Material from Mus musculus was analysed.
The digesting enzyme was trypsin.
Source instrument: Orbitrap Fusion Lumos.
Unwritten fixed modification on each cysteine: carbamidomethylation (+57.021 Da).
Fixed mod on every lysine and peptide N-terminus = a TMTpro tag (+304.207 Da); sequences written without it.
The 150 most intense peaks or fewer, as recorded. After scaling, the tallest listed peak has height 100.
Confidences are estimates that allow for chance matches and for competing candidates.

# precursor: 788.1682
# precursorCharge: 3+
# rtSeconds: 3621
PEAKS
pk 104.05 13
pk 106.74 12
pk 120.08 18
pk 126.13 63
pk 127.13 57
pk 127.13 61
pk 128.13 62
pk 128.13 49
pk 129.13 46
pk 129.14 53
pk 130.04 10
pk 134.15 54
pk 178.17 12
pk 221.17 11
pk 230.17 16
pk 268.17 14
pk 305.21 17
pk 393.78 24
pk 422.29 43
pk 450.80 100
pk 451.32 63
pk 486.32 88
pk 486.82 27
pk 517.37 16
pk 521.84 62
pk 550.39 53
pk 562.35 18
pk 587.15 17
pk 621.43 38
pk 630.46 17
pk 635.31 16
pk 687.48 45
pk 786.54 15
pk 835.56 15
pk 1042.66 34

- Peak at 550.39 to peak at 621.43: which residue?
  The gap amounts to 71.04; the matching residue is alanine (A) at residue mass 71.04.

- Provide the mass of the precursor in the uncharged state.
  By the relation M = (m/z − 1.00728) × 3, M is 2361.483 Da.

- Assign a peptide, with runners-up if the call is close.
  LVLGVGGAAMLGIATLAVK
Confidence: very high, 99%

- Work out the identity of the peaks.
  126.13 reporter ion, 451.32 y(1), 128.13 reporter ion, 127.13 reporter ion, 127.13 reporter ion, 134.15 reporter ion, 550.39 y(2), 129.14 reporter ion, 128.13 reporter ion, 129.13 reporter ion, 687.48 b(4), 621.43 y(3), 1042.66 b(9), 305.21 cleaved tag, 630.46 b(3), 517.37 b(2), 835.56 y(5), 786.54 b(5), 104.05 imm. M

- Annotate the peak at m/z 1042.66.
  At m/z 1042.66: b(9), corresponding to the first 9 residues (LVLGVGGAA), charge 1+.

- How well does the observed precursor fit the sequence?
  Calculated m/z: 788.1632; error: +6.3 ppm.

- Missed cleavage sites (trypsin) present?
  None were missed.